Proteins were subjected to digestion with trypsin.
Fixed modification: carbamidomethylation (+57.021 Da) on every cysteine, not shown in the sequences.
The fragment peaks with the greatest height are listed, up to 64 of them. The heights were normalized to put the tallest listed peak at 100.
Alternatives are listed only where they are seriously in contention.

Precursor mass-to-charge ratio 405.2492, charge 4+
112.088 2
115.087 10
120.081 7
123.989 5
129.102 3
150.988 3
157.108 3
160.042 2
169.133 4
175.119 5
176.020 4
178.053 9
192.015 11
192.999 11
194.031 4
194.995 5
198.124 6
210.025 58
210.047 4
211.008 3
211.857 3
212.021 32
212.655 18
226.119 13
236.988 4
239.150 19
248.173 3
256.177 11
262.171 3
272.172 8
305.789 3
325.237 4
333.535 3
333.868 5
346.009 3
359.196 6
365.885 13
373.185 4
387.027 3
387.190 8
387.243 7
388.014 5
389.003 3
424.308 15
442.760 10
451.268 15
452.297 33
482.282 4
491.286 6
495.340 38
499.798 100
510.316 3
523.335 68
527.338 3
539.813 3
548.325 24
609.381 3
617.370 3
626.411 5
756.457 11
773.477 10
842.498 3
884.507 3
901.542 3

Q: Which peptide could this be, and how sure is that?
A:
1. VRPVAPPQFVVRPR (confidence 0.99)

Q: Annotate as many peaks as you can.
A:
* 112.088 = Imm-R-NH3
* 120.081 = Imm-F
* 157.108 = y1-H2O+
* 175.119 = y1+
* 198.124 = int. PQ-CO
* 226.119 = int. PQ
* 239.150 = b2-NH3+
* 256.177 = b2+
* 262.171 = b5++
* 272.172 = y2+
* 325.237 = a3+
* 333.535 = y8+++
* 365.885 = y9+++
* 373.185 = int. PQF
* 387.243 = y6++
* 442.760 = y7-NH3++
* 451.268 = y7++
* 452.297 = b4+
* 491.286 = y8-NH3++
* 495.340 = a5+
* 499.798 = y8++
* 510.316 = y4-NH3+
* 523.335 = b5+
* 527.338 = y4+
* 539.813 = y9-NH3++
* 548.325 = y9++
* 609.381 = y5-NH3+
* 626.411 = y5+
* 756.457 = y6-NH3+
* 773.477 = y6+
* 884.507 = y7-NH3+
* 901.542 = y7+